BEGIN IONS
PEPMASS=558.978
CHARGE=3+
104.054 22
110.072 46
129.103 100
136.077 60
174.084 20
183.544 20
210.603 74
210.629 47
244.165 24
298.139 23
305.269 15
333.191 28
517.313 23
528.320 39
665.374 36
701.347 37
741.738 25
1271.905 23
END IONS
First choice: KSDIQEPVIHIGNPK - probable
Modifications: none; Theoretical neutral mass: 1673.9101 Da; Explained intensity: 47%; Backbone bonds with an ion: 4 of 14; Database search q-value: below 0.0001; From protein: Putative efflux system component YknX (yknX, O31710); Residues: 203-217; Species: Bacillus subtilis; Neutral mass: 1673.912 Da
Explained peaks: 244.165: y2 +PK; 528.320: y5 +IGN; 665.374: y6 +H; 333.191: y6²⁺; 701.347: b6; 129.103: y1-H2O; 110.072: imm. H

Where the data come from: The sample was sourced from Bacillus subtilis subsp. subtilis str. 168. The sample: strain: 168. The protease here was trypsin. Spectra from Q Exactive.